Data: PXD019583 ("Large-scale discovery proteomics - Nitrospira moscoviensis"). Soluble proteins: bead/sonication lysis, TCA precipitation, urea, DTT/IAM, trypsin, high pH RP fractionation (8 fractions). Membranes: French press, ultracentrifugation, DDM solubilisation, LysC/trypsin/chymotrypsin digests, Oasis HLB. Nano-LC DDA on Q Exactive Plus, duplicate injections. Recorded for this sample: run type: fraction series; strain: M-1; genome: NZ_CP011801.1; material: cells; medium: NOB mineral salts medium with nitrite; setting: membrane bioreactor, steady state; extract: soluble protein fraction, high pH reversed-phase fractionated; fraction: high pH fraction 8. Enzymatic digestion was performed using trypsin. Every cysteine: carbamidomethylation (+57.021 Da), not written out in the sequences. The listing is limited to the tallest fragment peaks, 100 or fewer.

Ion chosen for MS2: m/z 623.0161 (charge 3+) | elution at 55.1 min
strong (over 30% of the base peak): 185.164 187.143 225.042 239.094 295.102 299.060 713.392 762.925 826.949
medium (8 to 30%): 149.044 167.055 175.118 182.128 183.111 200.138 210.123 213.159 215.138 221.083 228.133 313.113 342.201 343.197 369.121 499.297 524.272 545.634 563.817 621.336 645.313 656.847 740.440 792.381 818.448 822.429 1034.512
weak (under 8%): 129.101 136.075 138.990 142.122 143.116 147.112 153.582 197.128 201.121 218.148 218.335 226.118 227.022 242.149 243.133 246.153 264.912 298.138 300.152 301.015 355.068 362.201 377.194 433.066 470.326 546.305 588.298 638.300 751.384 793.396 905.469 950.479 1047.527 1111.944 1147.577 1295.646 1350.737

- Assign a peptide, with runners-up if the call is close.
  TIQVIADETRPVLQGAR
Confidence: secure
Alternatives: none

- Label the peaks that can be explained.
  y1 +R (175.118); y2 +A (246.153); y7 (740.440); y9(2+) +TR (499.297); y10(2+) +E (563.817); y11(2+) +D (621.336); y12(2+) +A (656.847); y13(2+) +I (713.392); y14(2+) +V (762.925); y15(2+) +Q (826.949); b2 +TI (215.138); b3 +Q (343.197); y15-17(2+) (818.448); b2-18 (197.128); a2 (187.143); int. IAD (300.152)
Probably co-isolated: VIEIFGPEASGK/2 at m/z 623.83, with y1 (147.112); b2 (213.159); b3 (342.201); y4 (362.201); y6 (588.298); y7 (645.313); y8 (792.381); y9 (905.469); y10 (1034.512)